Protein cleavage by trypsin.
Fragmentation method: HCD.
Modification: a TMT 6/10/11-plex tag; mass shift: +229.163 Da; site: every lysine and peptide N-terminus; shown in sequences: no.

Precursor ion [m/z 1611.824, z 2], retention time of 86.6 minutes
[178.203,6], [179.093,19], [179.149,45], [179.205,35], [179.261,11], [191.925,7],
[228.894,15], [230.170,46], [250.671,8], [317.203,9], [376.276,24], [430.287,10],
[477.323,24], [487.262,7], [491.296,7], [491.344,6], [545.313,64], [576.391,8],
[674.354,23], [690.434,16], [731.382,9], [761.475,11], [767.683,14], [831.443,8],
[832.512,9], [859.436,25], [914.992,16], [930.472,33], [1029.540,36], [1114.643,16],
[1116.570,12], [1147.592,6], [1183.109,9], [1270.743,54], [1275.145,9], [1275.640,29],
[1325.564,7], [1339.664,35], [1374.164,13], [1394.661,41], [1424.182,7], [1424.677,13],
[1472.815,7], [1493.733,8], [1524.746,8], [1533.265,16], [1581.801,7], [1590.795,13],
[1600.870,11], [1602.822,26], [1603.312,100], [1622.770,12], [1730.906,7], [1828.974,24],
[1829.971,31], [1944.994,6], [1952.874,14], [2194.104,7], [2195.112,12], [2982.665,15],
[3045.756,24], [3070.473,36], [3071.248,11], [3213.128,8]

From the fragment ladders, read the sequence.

From precursor m/z 1611.824 and charge 2+, the neutral mass comes to 3221.633 Da.

The y series goes from the C-terminus, and its starting value is water plus a proton (19.018):
y1 376.276: +357.258 = K(+229.16)
y2 477.323: +101.047 = T
y3 576.391: +99.068 = V
y4 690.434: +114.043 = N
y5 761.475: +71.041 = A
y6 832.512: +71.037 = A
y? 1114.643: +282.131 = a gap, left open
y? 1270.743: +156.100 = R
y? 1472.815: +202.072 = maybe A + M, or C + V, or D + S; order not shown
y? 1600.870: +128.055 = Q
y? 1828.974: +228.104 = maybe D + L/I, or E + V, or M + P, or N + N; order not shown
y? 2194.104: +365.130 = a gap, left open
Between the last y ion and the whole peptide (MH+): 1028.54 = a gap, left open

We read the b series from the N-terminus, starting from a proton (1.007):
b1 317.203: +316.196 = S with the terminal +229.16
b2 430.287: +113.084 = L/I
b3 545.313: +115.026 = D
b4 674.354: +129.041 = E
b5 731.382: +57.028 = G
b6 859.436: +128.054 = Q
b7 930.472: +71.036 = A
b8 1029.540: +99.068 = V
b9 1116.570: +87.030 = S
b11 1394.661: +278.091 = maybe D + Y, or F + M, or M + M(+15.99); order not shown
b12 1493.733: +99.072 = V
b13 1622.770: +129.037 = E
b? 1952.874: +330.104 = a gap, left open

Result: SLDEGQAVS[gap 278.091]VEQ[gap 202.072]R[gap 282.131]AANVTK, incomplete where a mass is shown. Each L may be isoleucine.

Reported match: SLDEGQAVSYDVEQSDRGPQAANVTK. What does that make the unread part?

YD weighs 278.090, for the gap of 278.091.
SD weighs 202.059, for the gap of 202.072.
GPQ weighs 282.133, for the gap of 282.131.
The whole peptide comes to 3221.621 Da, against 3221.633 measured.

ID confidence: firm, 99%
Annotated peaks:
cleaved tag 230.17
b(1) 317.20
y(1) 376.28
b(2) 430.29
y(2) 477.32
b(3) 545.31
y(3) 576.39
b(4) 674.35
y(4) 690.43
b(5) 731.38
y(5) 761.48
a(6) 831.44
y(6) 832.51
b(6) 859.44
y(15)++ 914.99
b(7) 930.47
b(8) 1029.54
y(9) 1114.64
b(9) 1116.57
y(10) 1270.74
y(22)++ 1275.15
y(23)++ 1339.66
b(11) 1394.66
b(25)++ 1424.18
b(25)++ isotope 1424.68
y(12) 1472.82
b(12) 1493.73
y(13) 1600.87
parent-H2O++ 1602.82
parent-NH3++ 1603.31
b(13) 1622.77
y(15) 1828.97
y(15) isotope 1829.97
b(16) 1952.87
y(18) 2194.10
y(18) isotope 2195.11